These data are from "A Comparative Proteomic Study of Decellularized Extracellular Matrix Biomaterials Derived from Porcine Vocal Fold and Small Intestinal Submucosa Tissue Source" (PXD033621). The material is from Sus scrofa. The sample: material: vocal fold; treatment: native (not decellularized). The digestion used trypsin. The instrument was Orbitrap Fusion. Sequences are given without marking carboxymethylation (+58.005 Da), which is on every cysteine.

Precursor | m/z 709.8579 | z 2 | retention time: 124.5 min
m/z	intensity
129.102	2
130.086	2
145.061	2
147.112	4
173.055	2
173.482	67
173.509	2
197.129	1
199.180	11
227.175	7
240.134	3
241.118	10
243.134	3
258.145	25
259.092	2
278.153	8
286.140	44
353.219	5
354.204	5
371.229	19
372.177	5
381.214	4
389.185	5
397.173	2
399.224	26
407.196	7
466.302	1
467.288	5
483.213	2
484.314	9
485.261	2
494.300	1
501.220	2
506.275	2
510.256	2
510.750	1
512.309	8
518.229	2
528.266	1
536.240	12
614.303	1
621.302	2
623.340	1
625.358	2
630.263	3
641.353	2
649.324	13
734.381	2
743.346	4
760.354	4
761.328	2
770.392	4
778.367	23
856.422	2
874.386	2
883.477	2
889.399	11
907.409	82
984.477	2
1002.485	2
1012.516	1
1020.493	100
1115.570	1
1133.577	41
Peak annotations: 147.112 = y1+ +K; 278.153 = y2+ +M; 407.196 = y3+ +E; 536.240 = y4+ +E; 649.324 = y5+ +L; 778.367 = y6+ +E; 907.409 = y7+ +E; 1020.493 = y8+ +L; 510.750 = y8++; 1133.577 = y9+ +L; 173.055 = b2+ +N[Deamidated]G; 286.140 = b3+ +L; 399.224 = b4+ +L; 512.309 = b5+ +L; 641.353 = b6+ +E; 770.392 = b7+ +E; 883.477 = b8+ +L; 1012.516 = b9+ +E; 129.102 = y1-H2O+; 130.086 = y1-NH3+; 389.185 = y3-H2O+; 518.229 = y4-H2O+; 760.354 = y6-H2O+; 889.399 = y7-H2O+; 1002.485 = y8-H2O+; 1115.570 = y9-H2O+; 381.214 = b4-H2O+; 494.300 = b5-H2O+; 623.340 = b6-H2O+; 145.061 = a2+; 258.145 = a3+; 371.229 = a4+; 484.314 = a5+; 199.180 = internal-LL-CO; 227.175 = internal-LL; 243.134 = internal-LE; 259.092 = internal-EE; 372.177 = internal-LEE; 485.261 = internal-LLEE; 501.220 = internal-EELE
Hits: {"N[Deamidated]GLLLEELEEMK": "99%"}
Modified residues: deamidation on N1 | Formula: C61H103N13O23S | Precursor error: +0.1 ppm | Matched intensity: 79% | Bond coverage: 10 of 11 | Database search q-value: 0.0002 | Observed mass: 1417.701 Da